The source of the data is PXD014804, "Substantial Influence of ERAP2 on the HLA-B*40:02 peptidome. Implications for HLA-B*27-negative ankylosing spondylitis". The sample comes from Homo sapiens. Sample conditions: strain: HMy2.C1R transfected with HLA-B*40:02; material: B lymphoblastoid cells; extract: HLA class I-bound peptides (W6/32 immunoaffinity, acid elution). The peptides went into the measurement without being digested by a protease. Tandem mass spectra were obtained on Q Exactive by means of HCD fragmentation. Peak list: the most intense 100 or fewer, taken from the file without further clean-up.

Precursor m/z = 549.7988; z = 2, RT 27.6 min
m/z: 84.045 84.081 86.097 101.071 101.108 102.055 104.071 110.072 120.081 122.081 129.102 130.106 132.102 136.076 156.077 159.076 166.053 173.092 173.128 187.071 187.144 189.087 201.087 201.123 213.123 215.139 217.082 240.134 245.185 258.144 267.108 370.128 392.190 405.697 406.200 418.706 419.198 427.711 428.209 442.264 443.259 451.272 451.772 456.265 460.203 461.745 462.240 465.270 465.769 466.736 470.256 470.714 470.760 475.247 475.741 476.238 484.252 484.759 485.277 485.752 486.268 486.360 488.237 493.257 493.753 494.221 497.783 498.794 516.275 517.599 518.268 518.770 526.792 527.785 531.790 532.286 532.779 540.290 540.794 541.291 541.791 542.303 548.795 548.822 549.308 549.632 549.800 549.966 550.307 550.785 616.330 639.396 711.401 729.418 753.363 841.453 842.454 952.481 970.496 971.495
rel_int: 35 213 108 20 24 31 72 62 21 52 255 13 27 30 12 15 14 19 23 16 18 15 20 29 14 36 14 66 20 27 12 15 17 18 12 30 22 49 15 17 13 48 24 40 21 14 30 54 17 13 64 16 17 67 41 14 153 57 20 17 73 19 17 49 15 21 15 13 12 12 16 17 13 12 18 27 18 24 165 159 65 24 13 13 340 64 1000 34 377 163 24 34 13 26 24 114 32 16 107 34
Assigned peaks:
549.80 precursor++
84.08 immonium K-NH3
540.79 precursor-H2O++
484.25 b8++
841.45 y7
86.10 immonium L/I
970.50 y8
475.25 b8-H2O++
240.13 b2-H2O
110.07 immonium H
427.71 b7++
475.74 b8-NH3++
84.05 immonium E-H2O
639.40 y5
971.50 y8 M+1
842.45 y7 M+1
102.06 immonium E
418.71 b7-H2O++
258.14 b2
132.10 y1
101.11 a1
753.36 b6
419.20 b7-NH3++
460.20 b4
245.19 y2
485.75 y8++
952.48 y8-H2O
428.21 b7++ M+1
Ranking: {"KESDRHTLL": 0.99}
Mods: none; Formula: C46H79N15O16; Intensity explained: 46%; Bonds covered: 6 of 8; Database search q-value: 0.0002; Measured neutral mass: 1097.583 Da